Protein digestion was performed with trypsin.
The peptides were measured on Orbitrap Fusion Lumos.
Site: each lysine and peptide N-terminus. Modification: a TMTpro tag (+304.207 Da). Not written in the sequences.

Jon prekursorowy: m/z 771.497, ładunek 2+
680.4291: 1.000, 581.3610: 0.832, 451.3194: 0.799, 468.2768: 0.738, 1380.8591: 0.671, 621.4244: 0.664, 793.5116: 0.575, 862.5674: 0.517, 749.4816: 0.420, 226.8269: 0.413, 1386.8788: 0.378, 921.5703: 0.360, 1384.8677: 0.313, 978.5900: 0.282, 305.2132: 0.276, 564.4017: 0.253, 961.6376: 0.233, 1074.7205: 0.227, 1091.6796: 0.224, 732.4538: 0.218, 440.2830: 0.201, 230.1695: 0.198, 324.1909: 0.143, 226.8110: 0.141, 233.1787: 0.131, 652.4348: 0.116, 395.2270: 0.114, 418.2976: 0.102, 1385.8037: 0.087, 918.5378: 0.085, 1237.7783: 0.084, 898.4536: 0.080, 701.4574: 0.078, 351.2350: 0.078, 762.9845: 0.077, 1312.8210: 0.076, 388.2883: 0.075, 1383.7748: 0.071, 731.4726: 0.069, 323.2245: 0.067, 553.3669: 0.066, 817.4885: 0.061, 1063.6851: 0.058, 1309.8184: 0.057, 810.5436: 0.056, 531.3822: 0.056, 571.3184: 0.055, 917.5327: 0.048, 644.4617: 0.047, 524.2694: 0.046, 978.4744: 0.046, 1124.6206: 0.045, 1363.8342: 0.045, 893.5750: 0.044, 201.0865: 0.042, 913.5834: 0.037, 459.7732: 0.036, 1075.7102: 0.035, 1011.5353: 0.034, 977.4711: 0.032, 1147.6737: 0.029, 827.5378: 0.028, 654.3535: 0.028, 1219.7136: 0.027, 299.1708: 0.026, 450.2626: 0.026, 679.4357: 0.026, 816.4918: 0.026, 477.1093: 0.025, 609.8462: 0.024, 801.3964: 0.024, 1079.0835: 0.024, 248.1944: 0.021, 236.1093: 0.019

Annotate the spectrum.
b3 at 680.43, b2 at 581.36, y1 at 451.32, b1 at 468.28, y3 at 621.42, b4 at 793.51, y5 at 862.57, y4 at 749.48, b5 at 921.57, b6 at 978.59, intact tag at 305.21, y2 at 564.40, y6 at 961.64, y7 at 1074.72, b7 at 1091.68, y4-NH3 at 732.45, a1 at 440.28, a3 at 652.43, precursor-NH3(2+) at 762.98, y4-H2O at 731.47, a2 at 553.37, a7 at 1063.69, a5 at 893.58, int. IQG at 299.17

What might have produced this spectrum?
1. YLVIQGIK (confidence 99%)

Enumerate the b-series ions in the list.
b1, b2, b3, b4, b5, b6 and b7.